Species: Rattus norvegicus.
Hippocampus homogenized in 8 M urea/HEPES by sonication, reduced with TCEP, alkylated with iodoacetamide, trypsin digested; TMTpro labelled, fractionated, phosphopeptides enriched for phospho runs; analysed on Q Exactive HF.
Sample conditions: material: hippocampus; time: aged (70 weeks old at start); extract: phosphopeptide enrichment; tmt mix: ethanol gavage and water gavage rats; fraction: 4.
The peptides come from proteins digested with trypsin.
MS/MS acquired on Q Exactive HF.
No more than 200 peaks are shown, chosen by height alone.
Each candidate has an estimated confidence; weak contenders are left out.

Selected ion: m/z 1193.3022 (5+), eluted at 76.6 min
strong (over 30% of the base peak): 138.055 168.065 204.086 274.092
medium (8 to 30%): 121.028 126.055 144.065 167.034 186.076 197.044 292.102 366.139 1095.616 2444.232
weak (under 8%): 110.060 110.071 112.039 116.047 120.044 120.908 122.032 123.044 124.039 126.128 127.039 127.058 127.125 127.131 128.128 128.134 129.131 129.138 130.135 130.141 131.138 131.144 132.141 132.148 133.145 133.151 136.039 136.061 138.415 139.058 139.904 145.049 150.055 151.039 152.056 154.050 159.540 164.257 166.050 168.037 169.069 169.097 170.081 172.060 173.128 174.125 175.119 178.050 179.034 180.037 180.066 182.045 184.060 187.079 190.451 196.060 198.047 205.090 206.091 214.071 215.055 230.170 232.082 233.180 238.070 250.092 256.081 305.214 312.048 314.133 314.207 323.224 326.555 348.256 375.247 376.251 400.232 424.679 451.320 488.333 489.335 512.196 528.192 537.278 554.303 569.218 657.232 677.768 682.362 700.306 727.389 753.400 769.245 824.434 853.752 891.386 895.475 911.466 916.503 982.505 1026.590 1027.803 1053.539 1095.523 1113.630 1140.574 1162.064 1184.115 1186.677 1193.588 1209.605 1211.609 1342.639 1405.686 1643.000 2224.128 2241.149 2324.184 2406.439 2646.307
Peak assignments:
| m/z | ion |
|---|---|
| 175.119 | y1 +R |
| 554.303 | y5 |
| 682.362 | y7 +GA |
| 753.400 | y8 +A |
| 824.434 | y9 +A |
| 911.466 | y10 +S |
| 982.505 | y11 +A |
| 1053.539 | y12 +A |
| 1140.574 | y13 +S |
| 1211.609 | y14 +A |
| 376.251 | b1 +(tmtpro)-A |
| 489.335 | b2 +L |
| 916.503 | b7 |
| 537.278 | y5-NH3 |
| 348.256 | a1 |
| 138.055 | oxonium HexNAc fragment |
| 144.065 | oxonium HexNAc fragment |
| 168.065 | oxonium HexNAc-2H2O |
| 186.076 | oxonium HexNAc-H2O |
| 204.086 | oxonium HexNAc |
| 274.092 | oxonium NeuAc-H2O |
| 292.102 | oxonium NeuAc |
| 366.139 | oxonium HexHexNAc |
| 512.196 | oxonium HexHexNAcFuc |
| 2241.149 | Y0 |
| 2444.232 | Y1 |
| 169.097 | internal AP |
| 305.214 | whole tag |
| 126.128 | reporter ion |
| 127.125 | reporter ion |
| 127.131 | reporter ion |
| 128.128 | reporter ion |
| 128.134 | reporter ion |
| 129.131 | reporter ion |
| 129.138 | reporter ion |
| 130.135 | reporter ion |
| 130.141 | reporter ion |
| 131.138 | reporter ion |
| 131.144 | reporter ion |
| 132.141 | reporter ion |
| 132.148 | reporter ion |
| 133.145 | reporter ion |
| 133.151 | reporter ion |
| 139.058 | oxonium HexNAc fragment isotope |
| 169.069 | oxonium HexNAc-2H2O isotope |
| 187.079 | oxonium HexNAc-H2O isotope |
| 205.090 | oxonium HexNAc isotope |
| 206.091 | oxonium HexNAc 2nd isotope |
Ranking:
1. (tmtpro)-ALPGGTDNASAASAAGAPGPQR plus an N-glycan near 3721 Da; its composition is open	fairly confident, 90%
Neutral mass: 5961.475 Da